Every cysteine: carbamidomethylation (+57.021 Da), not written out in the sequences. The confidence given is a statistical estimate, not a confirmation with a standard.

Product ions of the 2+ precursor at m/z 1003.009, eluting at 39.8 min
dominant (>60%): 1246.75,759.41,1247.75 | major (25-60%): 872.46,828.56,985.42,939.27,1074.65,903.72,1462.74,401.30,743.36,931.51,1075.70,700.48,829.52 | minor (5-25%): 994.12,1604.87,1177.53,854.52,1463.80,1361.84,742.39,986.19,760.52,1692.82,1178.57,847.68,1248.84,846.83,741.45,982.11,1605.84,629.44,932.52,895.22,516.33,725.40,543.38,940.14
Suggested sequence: KALTETDGDMDKAIDLLR
Probability: 99%
Modifications: none
Chemical formula: C84H145N23O31S
Theoretical neutral mass: 2004.0198 Da
Backbone bonds with an ion: 12 of 17
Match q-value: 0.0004
From protein: Elongation factor Ts (tsf, P80700)
Protein positions: 24-41
Organism: Bacillus subtilis
Measured neutral mass: 2004.003 Da
Order not fixed by the main ion series: T4-E5, G8-D9, M10-D11, L16-R18
Ion assignments:
1246.75: y11
759.41: b7
1247.75: y11 iso1
828.56: y7
939.27: y17 2+
1074.65: y9
903.72: y16 2+
1462.74: y13
401.30: y3
931.51: b9
1075.70: y9 iso1
700.48: y6
829.52: y7 iso1
994.12: precursor-H2O 2+
1604.87: b15
1177.53: b11
1463.80: y13 iso1
1361.84: y12
742.39: b7-NH3
760.52: b7 iso1
1692.82: y15
1178.57: b11 iso1
846.83: y15 2+
741.45: b7-H2O
1605.84: b15 iso1
629.44: y5
932.52: b9 iso1
516.33: y4
543.38: b5

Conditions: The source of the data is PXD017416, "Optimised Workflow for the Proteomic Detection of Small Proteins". Species of origin: Bacillus subtilis subsp. subtilis str. 168. Protease used: trypsin. The fragmentation method was CID. Expect fragment mass errors of up to 0.5 m/z.